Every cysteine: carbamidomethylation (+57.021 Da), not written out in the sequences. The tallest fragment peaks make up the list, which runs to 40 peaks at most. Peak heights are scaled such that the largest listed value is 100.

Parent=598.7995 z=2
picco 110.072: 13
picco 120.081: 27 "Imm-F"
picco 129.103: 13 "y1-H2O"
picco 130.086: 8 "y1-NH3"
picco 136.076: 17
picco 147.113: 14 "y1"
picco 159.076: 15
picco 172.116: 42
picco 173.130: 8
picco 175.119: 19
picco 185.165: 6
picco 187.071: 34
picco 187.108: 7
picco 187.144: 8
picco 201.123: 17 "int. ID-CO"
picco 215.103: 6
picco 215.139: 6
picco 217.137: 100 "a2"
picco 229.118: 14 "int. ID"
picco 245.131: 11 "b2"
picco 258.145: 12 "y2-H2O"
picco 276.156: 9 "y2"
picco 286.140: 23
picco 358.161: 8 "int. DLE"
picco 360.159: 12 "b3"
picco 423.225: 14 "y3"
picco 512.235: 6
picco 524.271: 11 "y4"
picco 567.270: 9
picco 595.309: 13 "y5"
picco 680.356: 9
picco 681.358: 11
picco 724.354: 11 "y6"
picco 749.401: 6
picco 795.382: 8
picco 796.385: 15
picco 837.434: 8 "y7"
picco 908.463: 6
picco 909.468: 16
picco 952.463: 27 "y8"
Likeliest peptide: MIDLEATFEK 0.99
Modifications: none | Precursor error: +4.2 ppm | Share of listed intensity explained: 53% | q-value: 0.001 | Neutral mass: 1195.584 Da | Termini: one end was not made by the enzyme

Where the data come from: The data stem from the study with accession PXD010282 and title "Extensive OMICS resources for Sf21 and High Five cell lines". Species listed for the study: Spodoptera frugiperda and Trichoplusia ni. Sample conditions: strain: Sf21; material: cells; extract: tryptic peptides, high pH reversed-phase prefractionated; method: MaxQuant Andromeda peak list, HCD FTMS. The protein sample was treated with trypsin for digestion. Note that fragments of known charge are reported as if singly charged.